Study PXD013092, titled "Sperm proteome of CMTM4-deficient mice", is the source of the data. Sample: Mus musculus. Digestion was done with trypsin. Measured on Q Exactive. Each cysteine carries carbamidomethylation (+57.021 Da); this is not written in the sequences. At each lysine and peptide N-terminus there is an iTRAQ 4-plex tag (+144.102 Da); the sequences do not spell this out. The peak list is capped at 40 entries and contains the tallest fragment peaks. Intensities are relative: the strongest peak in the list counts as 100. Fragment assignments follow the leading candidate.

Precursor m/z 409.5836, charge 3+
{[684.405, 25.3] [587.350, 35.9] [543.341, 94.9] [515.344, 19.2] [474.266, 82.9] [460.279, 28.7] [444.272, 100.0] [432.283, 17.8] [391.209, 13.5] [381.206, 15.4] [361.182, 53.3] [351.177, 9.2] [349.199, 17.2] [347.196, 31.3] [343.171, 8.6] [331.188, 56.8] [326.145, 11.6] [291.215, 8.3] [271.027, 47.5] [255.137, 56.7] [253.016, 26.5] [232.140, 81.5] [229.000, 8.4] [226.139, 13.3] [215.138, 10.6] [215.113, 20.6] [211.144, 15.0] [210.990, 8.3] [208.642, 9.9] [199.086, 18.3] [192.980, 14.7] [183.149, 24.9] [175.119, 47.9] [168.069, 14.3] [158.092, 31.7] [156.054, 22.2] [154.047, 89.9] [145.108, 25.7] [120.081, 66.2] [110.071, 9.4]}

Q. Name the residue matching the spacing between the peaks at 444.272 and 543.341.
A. Peak-to-peak difference 99.069; matches valine (V), residue mass 99.068.

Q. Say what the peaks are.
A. 444.272 -> b(2), 543.341 -> b(3), 474.266 -> y(4), 232.140 -> y(2), 331.188 -> b(1), 361.182 -> y(3), 175.119 -> y(1), 587.350 -> y(5), 158.092 -> y(1)-NH3, 145.108 -> tag ion, 684.405 -> y(6), 183.149 -> int. PL-CO, 215.113 -> y(2)-NH3, 515.344 -> a(3), 211.144 -> int. PL, 343.171 -> y(3)-H2O

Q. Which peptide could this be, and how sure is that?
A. WLVPLLEGR, 99%

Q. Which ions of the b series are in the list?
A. b1, b2 and b3.

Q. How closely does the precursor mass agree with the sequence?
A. Calculated m/z 409.5841 implies an error of -1.2 ppm.

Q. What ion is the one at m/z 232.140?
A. m/z 232.140 is identified as y(2), representing the last 2 residues (GR), charge 1+.